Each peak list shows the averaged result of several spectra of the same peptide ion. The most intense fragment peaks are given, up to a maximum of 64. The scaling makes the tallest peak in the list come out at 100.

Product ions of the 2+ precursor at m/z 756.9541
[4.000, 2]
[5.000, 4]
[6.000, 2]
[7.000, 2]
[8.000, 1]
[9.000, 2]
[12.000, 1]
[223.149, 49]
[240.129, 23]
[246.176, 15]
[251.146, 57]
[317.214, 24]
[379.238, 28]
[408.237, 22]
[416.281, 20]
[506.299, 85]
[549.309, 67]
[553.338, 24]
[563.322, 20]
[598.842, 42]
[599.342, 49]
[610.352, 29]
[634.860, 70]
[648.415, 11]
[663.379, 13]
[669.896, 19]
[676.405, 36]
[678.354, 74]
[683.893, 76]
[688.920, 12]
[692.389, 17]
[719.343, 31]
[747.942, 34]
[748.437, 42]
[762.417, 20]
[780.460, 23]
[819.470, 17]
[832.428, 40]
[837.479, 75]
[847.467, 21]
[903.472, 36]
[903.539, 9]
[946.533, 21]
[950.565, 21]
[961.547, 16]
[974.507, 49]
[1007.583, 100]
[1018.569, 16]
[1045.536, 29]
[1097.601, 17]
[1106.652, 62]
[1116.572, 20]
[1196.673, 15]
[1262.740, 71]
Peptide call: HIGVVGLGGLGHVAVK, probability 99%
Mods: none
Formula: C69H117N21O17
Monoisotopic mass: 1511.8936 Da
Explained intensity: 64%
Bond coverage: 12 of 15
Peak annotations:
* 223.149 = a2
* 246.176 = y2
* 251.146 = b2
* 317.214 = y3
* 416.281 = y4
* 506.299 = b5
* 549.309 = b12^2
* 553.338 = y5
* 563.322 = b6
* 598.842 = b13^2
* 599.342 = b13^2+i
* 610.352 = y6
* 648.415 = a7
* 676.405 = b7
* 683.893 = b15^2
* 747.942 = precursor-18^2
* 748.437 = precursor-17^2
* 780.460 = y8
* 837.479 = y9
* 903.539 = b10
* 950.565 = y10
* 1007.583 = y11
* 1097.601 = b12
* 1106.652 = y12
* 1196.673 = b13
* 1262.740 = y14

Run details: Sampled organism(s): Zea mays. MS/MS fragmentation: CID.